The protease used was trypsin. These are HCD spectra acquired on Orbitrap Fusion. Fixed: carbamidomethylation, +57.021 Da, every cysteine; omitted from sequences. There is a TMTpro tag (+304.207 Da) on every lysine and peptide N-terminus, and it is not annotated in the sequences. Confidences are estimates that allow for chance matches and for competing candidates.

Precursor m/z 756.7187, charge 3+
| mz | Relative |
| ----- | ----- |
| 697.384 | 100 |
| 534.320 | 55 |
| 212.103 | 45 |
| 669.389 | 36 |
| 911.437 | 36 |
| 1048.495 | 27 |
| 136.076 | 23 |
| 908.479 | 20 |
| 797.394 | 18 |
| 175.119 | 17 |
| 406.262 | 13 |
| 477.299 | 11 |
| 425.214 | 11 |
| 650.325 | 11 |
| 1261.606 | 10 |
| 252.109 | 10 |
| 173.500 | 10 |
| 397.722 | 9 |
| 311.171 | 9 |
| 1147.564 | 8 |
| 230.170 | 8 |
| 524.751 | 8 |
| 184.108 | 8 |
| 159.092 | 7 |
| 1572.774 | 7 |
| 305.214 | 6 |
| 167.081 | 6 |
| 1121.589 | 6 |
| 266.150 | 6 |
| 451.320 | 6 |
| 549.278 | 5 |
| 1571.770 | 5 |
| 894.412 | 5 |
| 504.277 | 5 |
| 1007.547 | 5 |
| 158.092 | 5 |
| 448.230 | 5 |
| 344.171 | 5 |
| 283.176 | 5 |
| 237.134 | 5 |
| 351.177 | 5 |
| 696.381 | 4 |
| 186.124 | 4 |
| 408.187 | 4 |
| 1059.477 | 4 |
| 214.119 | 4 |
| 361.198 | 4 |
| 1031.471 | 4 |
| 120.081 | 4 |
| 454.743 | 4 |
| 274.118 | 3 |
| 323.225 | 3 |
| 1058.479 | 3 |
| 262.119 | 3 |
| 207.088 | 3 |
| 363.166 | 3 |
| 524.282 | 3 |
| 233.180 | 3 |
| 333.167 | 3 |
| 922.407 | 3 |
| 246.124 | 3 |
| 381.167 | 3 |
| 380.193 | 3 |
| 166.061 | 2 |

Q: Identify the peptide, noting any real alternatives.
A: {"TAGYPNVNVHNFTTSWR": 0.99}

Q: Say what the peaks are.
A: b4 697.384; b3 534.320; internal PN 212.103; a4 669.389; y7 911.437; y8 1048.495; imm. Y 136.076; b6 908.479; y6 797.394; y1 175.119; b1 406.262; b2 477.299; internal PNVN 425.214; y5 650.325; y10 1261.606; internal HN 252.109; internal PNV 311.171; y9 1147.564; y8 2+ 524.751; internal PN-CO 184.108; imm. W 159.092; y13 iso1 1572.774; cleaved tag 305.214; b8 1121.589; y4 549.278; y13 1571.770; y7-NH3 894.412; b7 1007.547; y1-NH3 158.092; y3 448.230; y2-NH3 344.171; internal VH 237.134; internal NVH 351.177; internal NV-CO 186.124; internal NV 214.119; y2 361.198; y8-NH3 1031.471; imm. F 120.081; internal SW 274.118; internal NF 262.119; internal NFT 363.166; internal PNVNV 524.282; internal SW-CO 246.124

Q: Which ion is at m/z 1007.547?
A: mz=1007.547; ion=b7; description=the first 7 residues (TAGYPNV), charge 1+

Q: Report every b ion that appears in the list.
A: b1, b2, b3, b4, b6, b7 and b8.

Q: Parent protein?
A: Spectrin beta chain, non-erythrocytic 2 (Sptbn2, Q9QWN8), residues 190 to 206.

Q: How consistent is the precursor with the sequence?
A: Calculated m/z: 756.7209; error: -2.9 ppm.